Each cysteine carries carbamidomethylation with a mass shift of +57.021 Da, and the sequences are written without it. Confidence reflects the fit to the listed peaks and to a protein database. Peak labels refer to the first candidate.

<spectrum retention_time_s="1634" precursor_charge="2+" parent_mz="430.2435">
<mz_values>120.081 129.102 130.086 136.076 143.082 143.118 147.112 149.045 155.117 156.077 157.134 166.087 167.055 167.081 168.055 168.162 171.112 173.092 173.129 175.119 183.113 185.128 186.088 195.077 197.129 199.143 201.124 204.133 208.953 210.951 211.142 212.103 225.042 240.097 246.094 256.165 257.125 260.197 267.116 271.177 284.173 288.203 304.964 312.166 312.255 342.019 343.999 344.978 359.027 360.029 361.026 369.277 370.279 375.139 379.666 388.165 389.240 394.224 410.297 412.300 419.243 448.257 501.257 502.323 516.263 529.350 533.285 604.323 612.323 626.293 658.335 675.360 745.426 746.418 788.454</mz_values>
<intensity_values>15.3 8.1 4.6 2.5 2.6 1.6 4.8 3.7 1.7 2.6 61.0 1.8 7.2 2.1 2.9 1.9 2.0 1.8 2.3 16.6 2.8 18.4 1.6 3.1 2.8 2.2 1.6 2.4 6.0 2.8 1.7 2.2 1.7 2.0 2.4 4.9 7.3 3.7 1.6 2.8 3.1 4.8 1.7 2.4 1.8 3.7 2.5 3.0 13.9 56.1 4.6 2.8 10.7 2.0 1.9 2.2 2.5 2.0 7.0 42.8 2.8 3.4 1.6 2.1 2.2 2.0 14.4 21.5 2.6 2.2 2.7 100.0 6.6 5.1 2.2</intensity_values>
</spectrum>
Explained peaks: y1 +R = 175.119 | y2 +L = 288.203 | y3 +M = 419.243 | y4 +N = 533.285 | y5 +A = 604.323 | y6 +A = 675.360 | b2 +AI = 185.128 | b3 +A = 256.165 | y2-NH3 = 271.177 | y4-NH3 = 516.263 | y6-NH3 = 658.335 | a2 = 157.134 | int(AA) = 143.082 | int(AN) = 186.088 | int(AAN) = 257.125 | int(AANM) = 388.165
Peptide call: AIAANMLR, 99%
Modified residues: none
Chemical formula: C36H66N12O10S
Monoisotopic mass: 858.4746 Da
Error: -2.5 ppm
Intensity explained: 47%
Bond coverage: 6 of 7
Order not shown by the fragments: A1-I2

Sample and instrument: Digestion of the proteins employed trypsin. Fragmentation was carried out by HCD, with Q Exactive HF as the instrument.